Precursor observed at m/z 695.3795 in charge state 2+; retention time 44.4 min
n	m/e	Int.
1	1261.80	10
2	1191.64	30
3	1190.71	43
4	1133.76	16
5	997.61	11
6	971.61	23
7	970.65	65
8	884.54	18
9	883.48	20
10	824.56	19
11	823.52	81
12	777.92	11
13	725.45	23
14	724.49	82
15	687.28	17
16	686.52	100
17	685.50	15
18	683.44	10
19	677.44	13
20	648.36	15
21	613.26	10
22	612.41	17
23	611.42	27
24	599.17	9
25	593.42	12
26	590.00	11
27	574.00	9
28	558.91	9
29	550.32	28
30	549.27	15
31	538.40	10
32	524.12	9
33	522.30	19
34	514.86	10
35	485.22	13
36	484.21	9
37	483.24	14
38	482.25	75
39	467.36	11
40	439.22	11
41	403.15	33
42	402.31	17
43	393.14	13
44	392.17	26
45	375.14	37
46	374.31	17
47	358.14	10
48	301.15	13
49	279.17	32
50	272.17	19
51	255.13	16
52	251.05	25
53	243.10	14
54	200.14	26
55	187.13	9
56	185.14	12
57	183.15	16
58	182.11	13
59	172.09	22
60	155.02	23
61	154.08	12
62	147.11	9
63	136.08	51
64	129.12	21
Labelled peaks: 272.17: y2; 482.25: y4; 611.42: y5; 724.49: y6; 823.52: y7; 970.65: y8; 1133.76: y9; 1190.71: y10; 1261.80: y11; 200.14: b2; 593.42: y5-H2O; 182.11: b2-H2O; 183.15: b2-NH3; 402.31: b4-H2O; 403.15: b4-NH3; 549.27: b5-H2O; 550.32: b5-NH3; 648.36: b6-H2O; 172.09: a2; 392.17: a4; 686.52: p-H2O++; 136.08: Imm-Y; 483.24: y4 M+1; 725.45: y6 M+1; 824.56: y7 M+1; 971.61: y8 M+1; 1191.64: y10 M+1
Best candidate: QAGYFVLEPIPR
Match confidence: confident, 99%
Close rivals: none found
Modifications: none | Chemical formula: C66H100N16O17 | Calculated mass: 1388.7452 Da | Explained intensity: 63% | Protein: Uncharacterized protein (Ccel_2721, B8I7G1) | Protein's organism: Ruminiclostridium cellulolyticum | Neutral mass: 1388.744 Da | Order not fixed by the main ion series: P9-I10, P11-R12

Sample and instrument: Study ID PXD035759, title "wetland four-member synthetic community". Sample details: organism: Ruminiclostridium cellulolyticum + Desulfovibrio vulgaris + Methanospirillum hungatei + Methanosaeta concilii; strain: H10 + Hildenborough + JF-1 + GP6; material: cells (quad-culture cell pellet); medium: modified VM medium with 10 g/L cellulose. Proteolysis: trypsin. The fragmentation method was HCD, and the measurements were made on LTQ Orbitrap Elite. Expect fragment mass errors of up to 0.5 m/z.